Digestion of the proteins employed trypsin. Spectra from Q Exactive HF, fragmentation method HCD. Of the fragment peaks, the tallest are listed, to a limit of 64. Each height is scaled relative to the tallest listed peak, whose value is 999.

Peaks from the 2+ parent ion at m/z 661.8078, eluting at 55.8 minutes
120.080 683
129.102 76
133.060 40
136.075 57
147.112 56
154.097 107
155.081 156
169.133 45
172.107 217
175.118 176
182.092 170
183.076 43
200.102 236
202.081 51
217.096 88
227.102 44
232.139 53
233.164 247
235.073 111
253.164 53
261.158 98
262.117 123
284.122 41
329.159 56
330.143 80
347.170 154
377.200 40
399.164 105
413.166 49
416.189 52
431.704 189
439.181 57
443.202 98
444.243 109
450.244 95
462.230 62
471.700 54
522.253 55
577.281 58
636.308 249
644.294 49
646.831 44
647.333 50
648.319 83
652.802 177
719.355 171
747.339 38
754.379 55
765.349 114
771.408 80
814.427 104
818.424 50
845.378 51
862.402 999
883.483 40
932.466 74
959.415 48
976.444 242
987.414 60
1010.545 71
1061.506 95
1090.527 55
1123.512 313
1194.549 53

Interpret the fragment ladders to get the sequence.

Taking the precursor at m/z 661.8078 with its charge of 2+, we get a neutral mass of 1321.601 Da.

The y series is read from the C-terminus and starts from water plus a proton (19.018):
y1 175.118: +156.100 = R
y3 450.244: +275.126 = a gap that may be F + Q, or K + M(+15.99) (this step gives no order)
y ion 636.308: +186.064 = a gap that may be W, or A + D, or E + G (this step gives no order)
y ion 765.349: +129.041 = E
y ion 862.402: +97.053 = P
y ion 976.444: +114.042 = N
y ion 1123.512: +147.068 = F
y ion 1194.549: +71.037 = A
From the last y ion to the whole peptide (MH+): 128.06 = Q

b ions, from the N-terminus, starting at a proton (1.007):
b2 200.102: +199.095 = a gap that may be A + Q (this step gives no order)
b3 347.170: +147.068 = F

What the steps support is QAFNPE<186.064><275.126>R; they leave the rest open.

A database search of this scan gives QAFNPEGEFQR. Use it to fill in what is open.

186.064: GE, 186.064 by calculation
275.126: FQ, 275.127 by calculation
Total: 1321.605 Da calculated, 1321.601 Da from the precursor.

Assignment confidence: confident
Peaks accounted for:
m/z 175.12: y1
m/z 450.24: y3
m/z 636.31: y5
m/z 765.35: y6
m/z 862.40: y7
m/z 431.70: y7(2+)
m/z 976.44: y8
m/z 1123.51: y9
m/z 1194.55: y10
m/z 200.10: b2
m/z 347.17: b3
m/z 747.34: y6-H2O
m/z 845.38: y7-NH3
m/z 959.42: y8-NH3
m/z 182.09: b2-H2O
m/z 183.08: b2-NH3
m/z 329.16: b3-H2O
m/z 330.14: b3-NH3
m/z 443.20: b4-H2O
m/z 172.11: a2
m/z 652.80: prec-H2O(2+)
m/z 227.10: int. PE
m/z 262.12: int. FN
m/z 284.12: int. PEG
m/z 413.17: int. PEGE
m/z 120.08: imm. F
Further peaks fit a co-eluting peptide: FLENVAAAETEK [z=2] - y1 147.11, b2 261.16, y3 377.20, y5 577.28, y6 648.32, y7 719.36, y8 818.42, y9 932.47, y10 1061.51